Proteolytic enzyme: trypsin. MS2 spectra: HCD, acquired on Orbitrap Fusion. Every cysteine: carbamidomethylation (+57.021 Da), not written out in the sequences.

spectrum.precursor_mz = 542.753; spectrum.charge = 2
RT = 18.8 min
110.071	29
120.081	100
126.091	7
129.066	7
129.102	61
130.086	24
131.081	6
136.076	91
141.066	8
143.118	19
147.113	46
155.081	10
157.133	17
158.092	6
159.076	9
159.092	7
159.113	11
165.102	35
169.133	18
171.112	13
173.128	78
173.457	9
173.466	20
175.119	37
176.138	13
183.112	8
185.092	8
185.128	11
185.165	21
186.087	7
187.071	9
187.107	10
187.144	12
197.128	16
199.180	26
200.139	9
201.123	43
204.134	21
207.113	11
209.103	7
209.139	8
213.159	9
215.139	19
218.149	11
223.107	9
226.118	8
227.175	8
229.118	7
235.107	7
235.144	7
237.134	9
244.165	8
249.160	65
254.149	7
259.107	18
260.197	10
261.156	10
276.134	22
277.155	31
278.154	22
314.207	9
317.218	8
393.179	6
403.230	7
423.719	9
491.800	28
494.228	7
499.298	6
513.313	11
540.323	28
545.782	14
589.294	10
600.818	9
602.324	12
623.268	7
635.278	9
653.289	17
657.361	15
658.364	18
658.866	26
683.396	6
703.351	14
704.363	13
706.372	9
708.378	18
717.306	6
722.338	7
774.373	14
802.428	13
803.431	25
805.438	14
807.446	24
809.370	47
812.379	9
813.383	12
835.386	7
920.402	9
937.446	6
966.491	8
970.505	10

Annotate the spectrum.
147.113 is y1 +K, 278.154 is y2 +M, 393.179 is y3 +D, 494.228 is y4 +T, 623.268 is y5 +E, 722.338 is y6 +V, 809.370 is y7 +S, 276.134 is b2 +FQ, 129.102 is y1-H2O, 130.086 is y1-NH3, 920.402 is y8-NH3, 259.107 is b2-NH3, 120.081 is imm(F)

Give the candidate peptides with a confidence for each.
FQSVETDMK
Probability: 0.99
Alternatives: none in contention

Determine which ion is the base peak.
The signal at m/z 120.081 is annotated imm(F): the immonium ion of phenylalanine.

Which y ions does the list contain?
y1, y2, y3, y4, y5, y6 and y7.

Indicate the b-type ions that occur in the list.
b2.

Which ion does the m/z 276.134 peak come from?
mz=276.134; ion=b2; description=the first 2 residues (FQ), charge 1+